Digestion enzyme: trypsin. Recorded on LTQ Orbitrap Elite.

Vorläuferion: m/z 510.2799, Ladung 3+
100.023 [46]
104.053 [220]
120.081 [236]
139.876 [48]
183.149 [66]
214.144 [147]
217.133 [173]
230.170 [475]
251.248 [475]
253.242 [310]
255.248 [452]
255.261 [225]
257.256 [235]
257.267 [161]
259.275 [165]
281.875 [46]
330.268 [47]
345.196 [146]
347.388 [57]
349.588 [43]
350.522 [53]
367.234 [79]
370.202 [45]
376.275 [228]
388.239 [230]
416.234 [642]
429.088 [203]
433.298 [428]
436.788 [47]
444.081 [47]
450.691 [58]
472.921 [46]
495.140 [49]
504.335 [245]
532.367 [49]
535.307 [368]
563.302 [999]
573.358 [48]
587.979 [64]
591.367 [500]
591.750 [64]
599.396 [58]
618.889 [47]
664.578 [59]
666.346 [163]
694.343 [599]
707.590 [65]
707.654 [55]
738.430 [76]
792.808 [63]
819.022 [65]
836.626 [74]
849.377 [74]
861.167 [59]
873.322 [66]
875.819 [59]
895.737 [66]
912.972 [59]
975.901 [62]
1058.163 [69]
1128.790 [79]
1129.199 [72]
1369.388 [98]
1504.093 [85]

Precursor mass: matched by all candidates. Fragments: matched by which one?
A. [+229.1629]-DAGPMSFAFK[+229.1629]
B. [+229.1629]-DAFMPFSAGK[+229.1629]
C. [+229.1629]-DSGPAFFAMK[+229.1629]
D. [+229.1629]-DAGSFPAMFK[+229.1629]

Option B, [+229.1629]-DAFMPFSAGK[+229.1629]. The b and y ions that match come to 3 for A, 9 for B, 2 for C and 3 for D.

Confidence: near certain, 99%
Peak assignments:
b3: 563.302
b2: 416.234
b4: 694.343
y4: 591.367
whole tag: 230.170
y2: 433.298
a3: 535.307
y3: 504.335
immonium F: 120.081
a2: 388.239
y1: 376.275
immonium M: 104.053
a4: 666.346
b1: 345.196
y5: 738.430
y4-H2O: 573.358